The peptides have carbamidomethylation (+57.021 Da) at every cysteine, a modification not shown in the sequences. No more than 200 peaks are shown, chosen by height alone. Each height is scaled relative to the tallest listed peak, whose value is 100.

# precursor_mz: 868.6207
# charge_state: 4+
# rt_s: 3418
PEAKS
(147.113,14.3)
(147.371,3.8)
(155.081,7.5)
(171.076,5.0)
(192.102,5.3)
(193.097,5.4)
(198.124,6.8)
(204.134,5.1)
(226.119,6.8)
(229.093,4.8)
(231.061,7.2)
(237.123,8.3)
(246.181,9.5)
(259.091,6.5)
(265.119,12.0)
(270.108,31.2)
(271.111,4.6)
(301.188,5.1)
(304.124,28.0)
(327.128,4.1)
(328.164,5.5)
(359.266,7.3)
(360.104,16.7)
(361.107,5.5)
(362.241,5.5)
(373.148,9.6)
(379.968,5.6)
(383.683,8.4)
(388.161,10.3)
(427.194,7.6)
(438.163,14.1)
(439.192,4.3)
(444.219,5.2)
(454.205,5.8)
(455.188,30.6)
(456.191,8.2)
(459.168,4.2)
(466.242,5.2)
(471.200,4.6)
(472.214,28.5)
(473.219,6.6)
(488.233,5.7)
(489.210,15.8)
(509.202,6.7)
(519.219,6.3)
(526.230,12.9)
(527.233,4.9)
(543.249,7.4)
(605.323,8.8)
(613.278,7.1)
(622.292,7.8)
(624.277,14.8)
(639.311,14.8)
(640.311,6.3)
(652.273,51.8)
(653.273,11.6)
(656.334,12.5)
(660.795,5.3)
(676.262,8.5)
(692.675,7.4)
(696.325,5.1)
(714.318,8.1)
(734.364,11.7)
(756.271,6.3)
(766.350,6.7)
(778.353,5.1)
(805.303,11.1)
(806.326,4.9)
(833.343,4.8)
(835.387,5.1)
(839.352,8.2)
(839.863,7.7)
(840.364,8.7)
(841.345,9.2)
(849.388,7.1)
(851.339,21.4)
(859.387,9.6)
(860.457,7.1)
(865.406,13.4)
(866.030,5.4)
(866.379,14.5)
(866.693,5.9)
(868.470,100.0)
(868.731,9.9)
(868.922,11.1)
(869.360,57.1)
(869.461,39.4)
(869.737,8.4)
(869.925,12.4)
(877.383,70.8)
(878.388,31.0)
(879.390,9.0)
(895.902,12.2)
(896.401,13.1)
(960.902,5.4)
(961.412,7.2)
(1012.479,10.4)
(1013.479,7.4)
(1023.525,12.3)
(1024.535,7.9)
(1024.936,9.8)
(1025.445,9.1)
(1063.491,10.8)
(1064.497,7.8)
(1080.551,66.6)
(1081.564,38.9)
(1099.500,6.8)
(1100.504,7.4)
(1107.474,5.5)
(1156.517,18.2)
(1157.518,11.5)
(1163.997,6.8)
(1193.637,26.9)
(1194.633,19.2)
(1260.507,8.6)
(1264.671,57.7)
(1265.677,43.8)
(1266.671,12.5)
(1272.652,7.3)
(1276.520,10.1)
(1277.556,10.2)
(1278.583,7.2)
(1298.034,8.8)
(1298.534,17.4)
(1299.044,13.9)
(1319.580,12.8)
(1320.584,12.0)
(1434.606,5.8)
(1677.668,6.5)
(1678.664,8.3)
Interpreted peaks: y(1) = 147.113, a(2) = 237.123, b(2) = 265.119, int PGD = 270.108, int PGD M+1 = 271.111, int PGDG = 327.128, y(3) = 362.241, int SHY = 388.161, b(7)^2+ = 439.192, int YGSF = 455.188, int YGSF M+1 = 456.191, b(4)-H2O = 471.200, b(4) = 489.210, y(5) = 605.323, a(5) = 624.277, b(5) = 652.273, b(5) M+1 = 653.273, y(6) = 734.364, y(22)^3+ = 833.343, y(14)^2+ = 839.352, b(15)^2+ = 841.345, a(7) = 849.388, b(7)-H2O = 859.387, y(7) = 865.406, b(7) = 877.383, b(7) M+1 = 878.388, b(7) M+2 = 879.390, y(15)^2+ = 895.902, y(15)^2+ M+1 = 896.401, y(8) = 1012.479, y(8) M+1 = 1013.479, y(17)^2+ = 1024.936, y(17)^2+ M+1 = 1025.445, y(9) = 1099.500, y(9) M+1 = 1100.504, y(10) = 1156.517, y(10) M+1 = 1157.518, b(12) = 1260.507, y(23)^2+ = 1298.034, y(23)^2+ M+1 = 1298.534, y(23)^2+ M+2 = 1299.044, y(11) = 1319.580, y(11) M+1 = 1320.584, y(12) = 1434.606, y(14) = 1677.668, y(14) M+1 = 1678.664
Candidate: YTSHYPQPGDGGYEEINEDYGSFMEENSKK
Confidence: high
Also possible: none
Modified residues: none | Elemental formula: C151H211N37O56S | Calculated monoisotopic mass: 3470.4521 Da | Matched intensity: 36% | Bonds covered: 19 of 29 | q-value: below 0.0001 | From protein: Solute carrier family 35 member G2 (SLC35G2, Q17QG0) | Location: 26-55 | Protein's organism: Bos taurus | Precursor neutral mass: 3470.454 Da | Order not shown by the fragments: Y1-T2, S3-H4, P6-Q7, G9-G12, N17-E18, E26-N27, S28-K29

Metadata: The origin of the sample is Bos taurus. Sample details: material: anterior pituitary; treatment: high plane of nutrition; time: 21 weeks of age. Protein digestion was performed with trypsin. The instrument in this experiment was Q Exactive HF; ions were fragmented by HCD.